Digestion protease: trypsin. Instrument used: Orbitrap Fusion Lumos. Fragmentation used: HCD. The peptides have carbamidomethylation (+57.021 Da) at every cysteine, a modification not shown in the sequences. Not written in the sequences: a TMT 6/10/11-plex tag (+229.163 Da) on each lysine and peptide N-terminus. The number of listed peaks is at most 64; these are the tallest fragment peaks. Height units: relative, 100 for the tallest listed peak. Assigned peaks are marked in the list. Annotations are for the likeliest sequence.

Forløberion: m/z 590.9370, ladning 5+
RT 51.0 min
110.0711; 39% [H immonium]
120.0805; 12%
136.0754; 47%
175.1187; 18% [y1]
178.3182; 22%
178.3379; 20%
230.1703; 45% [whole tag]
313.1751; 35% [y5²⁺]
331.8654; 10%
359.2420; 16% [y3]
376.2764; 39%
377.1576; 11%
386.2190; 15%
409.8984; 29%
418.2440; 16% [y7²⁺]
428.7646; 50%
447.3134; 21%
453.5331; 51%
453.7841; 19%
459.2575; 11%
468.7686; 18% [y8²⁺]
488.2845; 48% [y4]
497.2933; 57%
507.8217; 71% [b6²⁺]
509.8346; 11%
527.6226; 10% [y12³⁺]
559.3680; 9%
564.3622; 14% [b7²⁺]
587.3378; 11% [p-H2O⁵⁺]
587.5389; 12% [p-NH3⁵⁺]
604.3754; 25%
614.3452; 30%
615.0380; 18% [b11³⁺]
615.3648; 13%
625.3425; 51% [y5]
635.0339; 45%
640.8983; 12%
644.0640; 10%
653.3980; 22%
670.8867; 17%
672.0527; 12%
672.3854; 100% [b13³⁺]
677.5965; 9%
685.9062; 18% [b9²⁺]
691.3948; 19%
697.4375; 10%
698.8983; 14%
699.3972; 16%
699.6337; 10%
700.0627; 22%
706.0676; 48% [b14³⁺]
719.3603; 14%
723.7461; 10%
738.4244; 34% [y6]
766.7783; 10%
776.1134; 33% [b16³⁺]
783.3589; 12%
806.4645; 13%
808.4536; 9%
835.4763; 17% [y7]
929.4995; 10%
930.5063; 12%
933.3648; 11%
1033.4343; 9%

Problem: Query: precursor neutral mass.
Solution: M = (m/z − 1.00728) × 5 = 2949.649 Da.

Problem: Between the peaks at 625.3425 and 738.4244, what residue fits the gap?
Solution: With a residue mass of 113.0841, leucine or isoleucine (L/I) matches the gap of 113.0819.

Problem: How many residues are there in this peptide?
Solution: The peptide has 21 residues.

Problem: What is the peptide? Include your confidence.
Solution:
- AGAKLDIQDKDGDTPLHEALR | 0.99

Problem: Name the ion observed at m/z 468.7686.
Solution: m/z 468.7686 is labelled y8²⁺, which refers to the last 8 residues (TPLHEALR), charge 2+.

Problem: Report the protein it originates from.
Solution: E3 ubiquitin-protein ligase MIB1 (MIB1, Q86YT6), residues 688 to 708.

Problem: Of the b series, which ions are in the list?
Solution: b6, b7, b9, b11, b13, b14 and b16.